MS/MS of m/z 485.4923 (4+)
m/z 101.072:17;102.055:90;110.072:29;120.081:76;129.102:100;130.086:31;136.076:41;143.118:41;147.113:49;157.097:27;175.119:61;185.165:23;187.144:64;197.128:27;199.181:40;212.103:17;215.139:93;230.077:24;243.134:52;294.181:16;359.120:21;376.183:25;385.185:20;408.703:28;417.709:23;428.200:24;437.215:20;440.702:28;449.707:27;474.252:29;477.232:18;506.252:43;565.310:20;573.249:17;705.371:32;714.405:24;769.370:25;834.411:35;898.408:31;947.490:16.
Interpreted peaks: y1 at 175.119, y3 at 437.215, y4 at 565.310, y6 at 769.370, y6++ at 385.185, y7 at 898.408, y7++ at 449.707, y8++ at 506.252, b2 at 215.139, b5 at 573.249, y6-CH4SO at 705.371, y6-H2O++ at 376.183, y7-CH4SO at 834.411, y7-CH4SO++ at 417.709, y7-H2O++ at 440.702, y8-CH4SO at 947.490, y8-CH4SO++ at 474.252, b2-H2O at 197.128, a2 at 187.144, ND internal at 230.077, EL internal at 243.134, NDE internal at 359.120, imm E at 102.055, imm F at 120.081
Peptide matches:
  TLNDELEIIEGM[Oxidation]KFDR (confident)
Mods: oxidation on M12
Chemical formula: C83H135N21O30S
Calculated monoisotopic mass: 1937.9404 Da
Intensity explained: 63%
Cleavages seen: 8 of 15
Species: Homo sapiens

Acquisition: Sampled organism(s): Homo sapiens. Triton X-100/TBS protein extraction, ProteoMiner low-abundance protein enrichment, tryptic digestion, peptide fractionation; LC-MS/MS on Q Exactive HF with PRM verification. Sample conditions: material: liver tissue; method: LC-MS/MS, Q Exactive HF. The enzyme used for digestion was trypsin. Fragmentation was carried out by HCD.